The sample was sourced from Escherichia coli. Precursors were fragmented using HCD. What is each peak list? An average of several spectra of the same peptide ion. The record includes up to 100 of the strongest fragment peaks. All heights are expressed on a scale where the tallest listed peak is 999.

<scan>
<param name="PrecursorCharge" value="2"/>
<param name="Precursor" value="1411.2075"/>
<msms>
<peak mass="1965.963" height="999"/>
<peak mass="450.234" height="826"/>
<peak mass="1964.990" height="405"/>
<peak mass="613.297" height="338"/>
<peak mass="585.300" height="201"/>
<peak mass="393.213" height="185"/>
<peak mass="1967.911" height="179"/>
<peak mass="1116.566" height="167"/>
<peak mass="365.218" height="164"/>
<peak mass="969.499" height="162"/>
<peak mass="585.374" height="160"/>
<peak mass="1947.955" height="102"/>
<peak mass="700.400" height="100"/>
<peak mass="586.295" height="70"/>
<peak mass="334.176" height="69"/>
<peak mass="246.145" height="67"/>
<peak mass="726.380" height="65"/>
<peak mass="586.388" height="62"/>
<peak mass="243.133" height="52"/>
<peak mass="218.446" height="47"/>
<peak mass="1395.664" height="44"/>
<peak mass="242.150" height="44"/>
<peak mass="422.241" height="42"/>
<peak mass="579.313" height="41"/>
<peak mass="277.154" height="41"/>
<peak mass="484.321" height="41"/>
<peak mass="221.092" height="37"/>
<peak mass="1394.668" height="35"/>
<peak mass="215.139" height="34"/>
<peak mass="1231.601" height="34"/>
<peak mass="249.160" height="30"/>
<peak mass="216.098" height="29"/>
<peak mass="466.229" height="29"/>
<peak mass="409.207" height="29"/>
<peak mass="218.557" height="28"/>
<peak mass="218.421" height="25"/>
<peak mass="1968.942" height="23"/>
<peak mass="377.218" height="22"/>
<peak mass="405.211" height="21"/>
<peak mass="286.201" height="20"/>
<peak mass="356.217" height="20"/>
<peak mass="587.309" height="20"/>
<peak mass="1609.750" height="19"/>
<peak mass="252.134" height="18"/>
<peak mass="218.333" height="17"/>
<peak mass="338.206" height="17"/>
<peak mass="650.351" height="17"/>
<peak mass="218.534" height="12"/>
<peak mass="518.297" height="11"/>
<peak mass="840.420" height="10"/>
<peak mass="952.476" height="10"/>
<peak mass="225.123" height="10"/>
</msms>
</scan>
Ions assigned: {"338.206": "internal ELL-18", "356.217": "internal ELL", "484.321": "y4", "585.374": "y5", "700.400": "y6", "840.420": "b7-17", "952.476": "y9-17", "969.499": "y9", "1116.566": "y10", "1231.601": "y11", "1394.668": "y12", "1395.664": "y12 isotope", "1609.750": "y14", "1947.955": "y17-17", "1964.990": "y17"}
Peptide call: LVEMEVRELLSQYDFPGDDTPIVR (probable)
Modifications: none
Elemental formula: C125H197N31O41S
Calculated monoisotopic mass: 2820.4004 Da
Matched intensity: 25%
Bond coverage: 9 of 23